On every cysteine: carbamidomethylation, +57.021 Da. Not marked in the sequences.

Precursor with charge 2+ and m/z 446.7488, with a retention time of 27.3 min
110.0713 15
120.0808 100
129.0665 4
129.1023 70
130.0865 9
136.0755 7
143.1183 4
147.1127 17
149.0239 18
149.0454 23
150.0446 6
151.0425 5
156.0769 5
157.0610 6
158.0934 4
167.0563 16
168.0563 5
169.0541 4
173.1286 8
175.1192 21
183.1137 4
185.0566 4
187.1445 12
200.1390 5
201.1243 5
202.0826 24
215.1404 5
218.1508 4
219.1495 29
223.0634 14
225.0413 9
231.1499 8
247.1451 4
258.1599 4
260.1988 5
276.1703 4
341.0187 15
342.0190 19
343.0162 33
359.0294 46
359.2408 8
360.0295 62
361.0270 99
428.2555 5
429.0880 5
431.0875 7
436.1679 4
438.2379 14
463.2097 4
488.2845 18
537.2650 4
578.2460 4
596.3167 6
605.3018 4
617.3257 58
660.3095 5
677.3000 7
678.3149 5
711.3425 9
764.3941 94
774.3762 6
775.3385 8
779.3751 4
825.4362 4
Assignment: KFEEALR
Assignment confidence: 99%
Also possible: n/a
Mods: none
Formula: C40H65N11O12
Calculated mass: 891.4814 Da
Precursor error: +1.8 ppm
Intensity explained: 31%
Source protein: Unconventional myosin-Id (myo1d, E7F9L8)
Protein's organism: Danio rerio
Measured neutral mass: 891.483 Da
Order not shown by the fragments: A5-L6
Peak identities: 120.0808 = F immonium, 764.3941 = y6, 617.3257 = y5, 175.1192 = y1, 488.2845 = y4, 438.2379 = precursor-NH3^2, 359.2408 = y3, 276.1703 = b2, 158.0934 = y1-NH3, 258.1599 = b2-H2O

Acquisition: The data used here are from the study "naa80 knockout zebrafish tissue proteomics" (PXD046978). organism=Danio rerio. Conditions of this sample: material: gut; genotype: wild type. The protease here was trypsin. Fragment spectra were generated by HCD and measured on Orbitrap Exploris 480.